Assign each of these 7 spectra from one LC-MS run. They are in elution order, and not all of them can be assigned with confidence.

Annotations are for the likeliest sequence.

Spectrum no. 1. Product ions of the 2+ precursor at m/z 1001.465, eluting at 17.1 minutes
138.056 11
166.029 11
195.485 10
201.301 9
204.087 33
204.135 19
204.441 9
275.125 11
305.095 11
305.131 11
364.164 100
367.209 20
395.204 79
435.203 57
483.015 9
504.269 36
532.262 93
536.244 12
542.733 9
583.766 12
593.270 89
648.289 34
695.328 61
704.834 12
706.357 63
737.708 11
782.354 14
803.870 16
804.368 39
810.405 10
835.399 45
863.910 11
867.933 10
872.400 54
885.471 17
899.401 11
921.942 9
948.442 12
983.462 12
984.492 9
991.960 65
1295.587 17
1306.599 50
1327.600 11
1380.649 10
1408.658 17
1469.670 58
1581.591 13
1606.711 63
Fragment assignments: {"204.135": "y2 +GK", "364.164": "y3 +C(+57.02)", "435.203": "y4 +A", "536.244": "y5 +T", "593.270": "y6 +G", "706.357": "y7 +L", "835.399": "y8 +E", "1306.599": "y13", "1469.670": "y14 +Y", "1606.711": "y15 +H", "803.870": "y15 2+", "872.400": "y16 2+ +H", "921.942": "y17 2+ +V", "395.204": "b4", "532.262": "b5 +H", "695.328": "b6 +Y", "782.354": "b7 +S", "583.766": "b11 2+", "1295.587": "b12 +E", "648.289": "b12 2+", "1408.658": "b13 +L", "704.834": "b13 2+", "899.401": "b17 2+", "367.209": "a4", "504.269": "a5", "991.960": "prec-H2O 2+", "275.125": "internal-HH", "804.368": "y15 2+ iso1"}
Candidates: {"TGVHHYSGNNVELGTAC(+57.02)GK isolated at M+1": "high, 99%"}
Molecular formula: C83H129N27O29S
Cleavages seen: 13 of 18
Taxon: Psylliodes chrysocephalus
Observed mass: 2000.915 Da (M+1 peak)

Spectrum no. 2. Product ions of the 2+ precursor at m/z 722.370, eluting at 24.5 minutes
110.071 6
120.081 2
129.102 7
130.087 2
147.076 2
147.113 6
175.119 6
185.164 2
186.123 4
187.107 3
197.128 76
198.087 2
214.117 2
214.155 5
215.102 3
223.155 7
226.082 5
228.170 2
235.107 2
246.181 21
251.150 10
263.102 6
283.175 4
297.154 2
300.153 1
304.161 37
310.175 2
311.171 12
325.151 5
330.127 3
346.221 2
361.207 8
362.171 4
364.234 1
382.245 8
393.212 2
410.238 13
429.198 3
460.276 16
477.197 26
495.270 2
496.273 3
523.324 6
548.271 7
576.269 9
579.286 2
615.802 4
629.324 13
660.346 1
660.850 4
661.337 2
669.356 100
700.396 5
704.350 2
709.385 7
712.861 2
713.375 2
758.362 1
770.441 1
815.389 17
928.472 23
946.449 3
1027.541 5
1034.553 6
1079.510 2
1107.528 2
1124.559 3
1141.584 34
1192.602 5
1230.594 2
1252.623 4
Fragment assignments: {"147.113": "y1 +K", "310.175": "y2 +Y", "1079.510": "y8", "1192.602": "y9 +I", "251.150": "b2 +HL", "364.234": "b3 +I", "297.154": "b5 2+ +DN", "361.207": "b6 2+ +K", "129.102": "y1-H2O", "130.087": "y1-NH3", "704.350": "y5-H2O", "346.221": "b3-H2O", "576.269": "b5-NH3", "223.155": "a2", "712.861": "prec-H2O 2+", "110.071": "immonium H"}
Candidates: {"HLIDNKPEWYK isolated at M+1": "low, 45%", "none of these": "low, 55%"}
Observed mass: 1442.725 Da (M+1 peak)

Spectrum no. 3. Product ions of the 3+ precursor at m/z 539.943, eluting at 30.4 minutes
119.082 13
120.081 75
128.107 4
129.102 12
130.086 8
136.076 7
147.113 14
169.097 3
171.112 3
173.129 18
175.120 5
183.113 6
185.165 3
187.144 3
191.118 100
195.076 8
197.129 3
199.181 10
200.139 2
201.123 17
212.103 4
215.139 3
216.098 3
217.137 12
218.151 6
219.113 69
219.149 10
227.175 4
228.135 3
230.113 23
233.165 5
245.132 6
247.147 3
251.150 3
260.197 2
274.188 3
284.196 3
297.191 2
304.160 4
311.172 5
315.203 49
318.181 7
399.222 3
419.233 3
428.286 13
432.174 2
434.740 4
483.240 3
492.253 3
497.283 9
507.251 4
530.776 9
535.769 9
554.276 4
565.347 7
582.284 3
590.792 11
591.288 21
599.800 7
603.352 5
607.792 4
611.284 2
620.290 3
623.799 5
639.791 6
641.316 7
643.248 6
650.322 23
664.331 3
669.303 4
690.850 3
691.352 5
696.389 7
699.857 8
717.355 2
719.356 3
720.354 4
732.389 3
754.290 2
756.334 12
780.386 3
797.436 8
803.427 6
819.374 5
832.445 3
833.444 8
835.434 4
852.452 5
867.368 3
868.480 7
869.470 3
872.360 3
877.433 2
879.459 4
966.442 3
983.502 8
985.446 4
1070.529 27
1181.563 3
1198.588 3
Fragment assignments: {"147.113": "y1 +K", "218.151": "y2 +A", "315.203": "y3 +P", "428.286": "y4 +L", "565.347": "y5 +H", "696.389": "y6 +M", "797.436": "y7 +T", "399.222": "y7 2+", "868.480": "y8 +A", "434.740": "y8 2+", "983.502": "y9 +D", "492.253": "y9 2+", "1070.529": "y10 +S", "535.769": "y10 2+", "1198.588": "y11 +Q", "599.800": "y11 2+", "650.322": "y12 2+ +T", "699.857": "y13 2+ +V", "219.113": "b2 +AF", "318.181": "b3 +V", "419.233": "b4 +T", "129.102": "y1-H2O", "130.086": "y1-NH3", "200.139": "y2-H2O", "201.123": "y2-NH3", "297.191": "y3-H2O", "1181.563": "y11-NH3", "590.792": "y11-H2O 2+", "591.288": "y11-NH3 2+", "641.316": "y12-H2O 2+", "690.850": "y13-H2O 2+", "691.352": "y13-NH3 2+", "191.118": "a2", "169.097": "internal-PA", "212.103": "internal-TQ-H2O", "216.098": "internal-QS", "219.149": "internal-FV-CO", "230.113": "internal-TQ", "247.147": "internal-FV", "251.150": "internal-HL", "432.174": "internal-TQSD", "483.240": "internal-TMHL", "120.081": "immonium F"}
Candidates: {"AFVTQSDATMHLPAK isolated at M+1": "high, 99%"}
Molecular formula: C71H113N19O22S
Cleavages seen: 13 of 14
Taxon: Psylliodes chrysocephalus
Observed mass: 1616.807 Da (M+1 peak)

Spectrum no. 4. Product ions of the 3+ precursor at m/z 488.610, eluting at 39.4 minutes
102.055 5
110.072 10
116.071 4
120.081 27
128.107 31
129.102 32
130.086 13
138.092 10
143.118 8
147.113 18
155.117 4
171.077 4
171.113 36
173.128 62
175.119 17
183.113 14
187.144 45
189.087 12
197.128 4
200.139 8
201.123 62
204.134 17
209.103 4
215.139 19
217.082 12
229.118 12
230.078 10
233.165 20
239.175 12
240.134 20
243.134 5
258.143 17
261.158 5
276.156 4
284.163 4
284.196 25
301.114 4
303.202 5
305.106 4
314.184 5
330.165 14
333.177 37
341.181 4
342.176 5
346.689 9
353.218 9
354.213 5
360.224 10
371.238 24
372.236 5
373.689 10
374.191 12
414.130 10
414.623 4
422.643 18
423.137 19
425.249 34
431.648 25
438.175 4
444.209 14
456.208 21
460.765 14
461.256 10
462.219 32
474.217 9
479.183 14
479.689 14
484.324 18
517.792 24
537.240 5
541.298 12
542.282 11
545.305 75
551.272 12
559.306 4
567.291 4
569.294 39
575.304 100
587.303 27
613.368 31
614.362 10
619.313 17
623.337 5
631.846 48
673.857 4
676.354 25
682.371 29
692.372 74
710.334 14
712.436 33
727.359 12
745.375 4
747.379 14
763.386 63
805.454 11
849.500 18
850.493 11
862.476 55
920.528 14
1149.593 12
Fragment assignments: {"175.119": "y1 +R", "371.238": "y3 +PV", "484.324": "y4 +L", "613.368": "y5 +E", "712.436": "y6 +V", "849.500": "y7 +H", "425.249": "y7 2+", "920.528": "y8 +A", "460.765": "y8 2+", "517.792": "y9 2+ +N", "1149.593": "y10 +N(+0.98)", "575.304": "y10 2+", "631.846": "y11 2+ +L", "682.371": "y12 2+ +T", "201.123": "b2 +VT", "354.213": "y3-NH3", "623.337": "y11-NH3 2+", "673.857": "y12-NH3 2+", "183.113": "b2-H2O", "173.128": "a2", "301.114": "internal-N(+0.98)NA", "330.165": "internal-TLN(+0.98)", "438.175": "internal-N(+0.98)NAH", "444.209": "internal-TLN(+0.98)N", "102.055": "immonium E", "110.072": "immonium H"}
Candidates: {"VTLN(+0.98)NAHVELPVR isolated at M+1": "fairly high, 85%", "VTLNN(+0.98)AHVELPVR isolated at M+1": "very low, 5%"}
Molecular formula: C64H107N19O20
Cleavages seen: 11 of 12
Taxon: Psylliodes chrysocephalus
Observed mass: 1462.808 Da (M+1 peak)

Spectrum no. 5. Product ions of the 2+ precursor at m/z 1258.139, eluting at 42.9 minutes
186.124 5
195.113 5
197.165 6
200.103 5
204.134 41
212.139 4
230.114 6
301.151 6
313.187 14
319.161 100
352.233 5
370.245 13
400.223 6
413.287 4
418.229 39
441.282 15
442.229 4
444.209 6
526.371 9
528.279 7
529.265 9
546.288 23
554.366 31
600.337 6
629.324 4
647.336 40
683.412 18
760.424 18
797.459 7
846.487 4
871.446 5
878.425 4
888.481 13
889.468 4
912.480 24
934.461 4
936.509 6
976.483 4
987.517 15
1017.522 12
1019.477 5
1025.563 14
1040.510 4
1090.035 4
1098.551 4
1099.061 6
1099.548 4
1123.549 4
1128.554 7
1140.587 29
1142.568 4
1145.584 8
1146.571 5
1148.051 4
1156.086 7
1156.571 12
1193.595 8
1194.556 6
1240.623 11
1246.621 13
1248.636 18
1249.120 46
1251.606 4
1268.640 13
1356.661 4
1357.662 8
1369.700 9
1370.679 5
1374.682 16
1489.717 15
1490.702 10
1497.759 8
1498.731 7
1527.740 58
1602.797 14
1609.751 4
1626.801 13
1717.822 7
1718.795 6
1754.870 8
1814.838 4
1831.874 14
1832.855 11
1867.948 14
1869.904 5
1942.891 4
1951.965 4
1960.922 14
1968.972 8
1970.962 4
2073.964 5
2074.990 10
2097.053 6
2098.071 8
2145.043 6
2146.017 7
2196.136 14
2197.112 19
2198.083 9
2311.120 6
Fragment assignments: {"204.134": "y2 +GK", "319.161": "y3 +N(+0.98)", "418.229": "y4 +V", "546.288": "y5 +Q", "647.336": "y6 +T", "760.424": "y7 +L", "888.481": "y8 +Q", "1017.522": "y9 +E", "1145.584": "y10 +Q", "1246.621": "y11 +T", "1374.682": "y12 +Q", "1489.717": "y13 +D", "1602.797": "y14 +L", "1717.822": "y15 +D", "1831.874": "y16 +N", "1960.922": "y17 +E", "2073.964": "y18 +I", "2145.043": "y19 +A", "1193.595": "y21 2+ +IQ", "370.245": "b3 +KIQ", "441.282": "b4 +A", "554.366": "b5 +I", "683.412": "b6 +E", "797.459": "b7 +N", "912.480": "b8 +D", "1025.563": "b9 +L", "1140.587": "b10 +D", "1268.640": "b11 +Q", "1369.700": "b12 +T", "1497.759": "b13 +Q", "1626.801": "b14 +E", "1754.870": "b15 +Q", "1867.948": "b16 +L", "934.461": "b16 2+", "1968.972": "b17 +T", "2097.053": "b18 +Q", "2196.136": "b19 +V", "1098.551": "b19 2+", "2311.120": "b20 +N(+0.98)", "1156.086": "b20 2+", "186.124": "y2-H2O", "301.151": "y3-H2O", "529.265": "y5-NH3", "629.324": "y6-H2O", "871.446": "y8-NH3", "1128.554": "y10-NH3", "1356.661": "y12-H2O", "1357.662": "y12-NH3", "1814.838": "y16-NH3", "1942.891": "y17-H2O", "352.233": "b3-H2O", "1123.549": "b10-NH3", "1251.606": "b11-NH3", "1609.751": "b14-NH3", "1951.965": "b17-NH3", "976.483": "b17-NH3 2+", "1040.510": "b18-NH3 2+", "1090.035": "b19-NH3 2+", "413.287": "a4", "526.371": "a5", "1248.636": "prec-H2O 2+", "1249.120": "prec-NH3 2+", "200.103": "internal-QA", "230.114": "internal-QT", "313.187": "internal-IQA", "442.229": "internal-QAIE", "444.209": "internal-TQVN(+0.98)", "1099.061": "b19 2+ iso1", "2098.071": "b18 iso1"}
Candidates: {"KIQAIENDLDQTQEQLTQVN(+0.98)GK isolated at M+1": "fairly high, 90%"}
Molecular formula: C105H176N30O41
Cleavages seen: 19 of 21
Taxon: Psylliodes chrysocephalus
Observed mass: 2514.263 Da (M+1 peak)

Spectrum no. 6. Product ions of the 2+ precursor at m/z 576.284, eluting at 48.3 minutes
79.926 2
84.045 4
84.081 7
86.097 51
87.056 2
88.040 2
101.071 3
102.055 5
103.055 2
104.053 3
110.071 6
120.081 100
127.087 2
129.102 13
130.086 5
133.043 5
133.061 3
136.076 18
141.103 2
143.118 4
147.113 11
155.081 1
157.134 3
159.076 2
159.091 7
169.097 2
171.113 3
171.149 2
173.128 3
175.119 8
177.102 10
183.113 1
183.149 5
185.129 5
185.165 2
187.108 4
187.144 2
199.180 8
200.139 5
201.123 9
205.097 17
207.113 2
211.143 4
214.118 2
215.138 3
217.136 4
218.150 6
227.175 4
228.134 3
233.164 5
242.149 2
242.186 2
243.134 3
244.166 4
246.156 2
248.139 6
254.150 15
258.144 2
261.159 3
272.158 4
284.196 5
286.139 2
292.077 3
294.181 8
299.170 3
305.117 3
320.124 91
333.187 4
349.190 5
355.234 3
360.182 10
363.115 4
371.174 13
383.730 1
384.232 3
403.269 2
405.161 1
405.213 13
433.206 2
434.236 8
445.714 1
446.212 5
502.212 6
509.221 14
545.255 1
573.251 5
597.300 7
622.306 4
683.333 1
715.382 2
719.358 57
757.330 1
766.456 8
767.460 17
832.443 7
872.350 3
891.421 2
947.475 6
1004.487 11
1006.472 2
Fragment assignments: {"147.113": "y1 +K", "218.150": "y2 +A", "349.190": "y3 +M", "509.221": "y4 +C(+57.02)", "622.306": "y5 +I", "719.358": "y6 +P", "360.182": "y6 2+", "832.443": "y7 +L", "947.475": "y8 +D", "1004.487": "y9 +G", "205.097": "b2 +FG", "320.124": "b3 +D", "433.206": "b4 +L", "129.102": "y1-H2O", "130.086": "y1-NH3", "200.139": "y2-H2O", "201.123": "y2-NH3", "177.102": "a2", "405.213": "a4", "183.149": "internal-LP-CO", "211.143": "internal-LP", "286.139": "internal-GDL", "292.077": "internal-C(+57.02)M", "363.115": "internal-C(+57.02)MA", "371.174": "internal-PIC(+57.02)", "405.161": "internal-IC(+57.02)M", "502.212": "internal-PIC(+57.02)M", "573.251": "internal-PIC(+57.02)MA", "84.081": "immonium K-NH3", "86.097": "immonium L/I", "88.040": "immonium D", "104.053": "immonium M", "120.081": "immonium F", "133.043": "immonium C(cam)"}
Candidates: {"FGDLPIC(+57.02)MAK": "high, 99%"}
Molecular formula: C51H82N12O14S2
Cleavages seen: 9 of 9
Taxon: Psylliodes chrysocephalus
Observed mass: 1150.553 Da

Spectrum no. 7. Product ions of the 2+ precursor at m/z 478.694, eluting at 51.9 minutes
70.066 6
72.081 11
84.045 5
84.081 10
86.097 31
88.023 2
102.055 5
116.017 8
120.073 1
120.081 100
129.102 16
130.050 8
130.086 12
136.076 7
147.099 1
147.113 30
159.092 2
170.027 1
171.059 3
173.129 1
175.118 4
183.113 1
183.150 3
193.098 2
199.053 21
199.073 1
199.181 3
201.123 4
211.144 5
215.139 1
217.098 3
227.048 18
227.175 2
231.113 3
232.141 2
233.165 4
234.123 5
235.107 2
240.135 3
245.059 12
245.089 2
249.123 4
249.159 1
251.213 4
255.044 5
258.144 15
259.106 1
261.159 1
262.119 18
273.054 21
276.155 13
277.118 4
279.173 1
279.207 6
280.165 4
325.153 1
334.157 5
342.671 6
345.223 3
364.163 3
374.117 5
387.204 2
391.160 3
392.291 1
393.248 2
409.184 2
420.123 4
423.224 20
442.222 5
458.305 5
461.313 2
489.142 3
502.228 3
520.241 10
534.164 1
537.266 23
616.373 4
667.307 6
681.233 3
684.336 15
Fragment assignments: {"147.113": "y1 +K", "276.155": "y2 +E", "423.224": "y3 +F", "537.266": "y4 +N", "684.336": "y5 +F", "342.671": "y5 2+", "273.054": "b2 +C(+39.99)E", "420.123": "b3 +F", "534.164": "b4 +N", "681.233": "b5 +F", "129.102": "y1-H2O", "130.086": "y1-NH3", "258.144": "y2-H2O", "520.241": "y4-NH3", "667.307": "y5-NH3", "334.157": "y5-NH3 2+", "255.044": "b2-H2O", "116.017": "a1", "245.059": "a2", "234.123": "internal-FN-CO", "249.123": "internal-EF-CO", "259.106": "internal-EF-H2O", "262.119": "internal-FN", "277.118": "internal-EF", "391.160": "internal-EFN", "409.184": "internal-FNF", "84.045": "immonium E-H2O", "84.081": "immonium K-NH3", "102.055": "immonium E", "120.081": "immonium F"}
Candidates: {"C(+39.99)EFNFEK": "medium, 75%", "none of these": "very low, 25%"}
Observed mass: 955.373 Da

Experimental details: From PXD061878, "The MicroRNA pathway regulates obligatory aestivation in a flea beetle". organism=Psylliodes chrysocephalus. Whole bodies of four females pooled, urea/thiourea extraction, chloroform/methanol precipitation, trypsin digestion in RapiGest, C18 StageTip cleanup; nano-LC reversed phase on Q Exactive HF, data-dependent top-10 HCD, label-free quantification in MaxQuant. Sample details: material: whole body, adult females (pool of 4). Enzyme: trypsin. Fragmentation by HCD.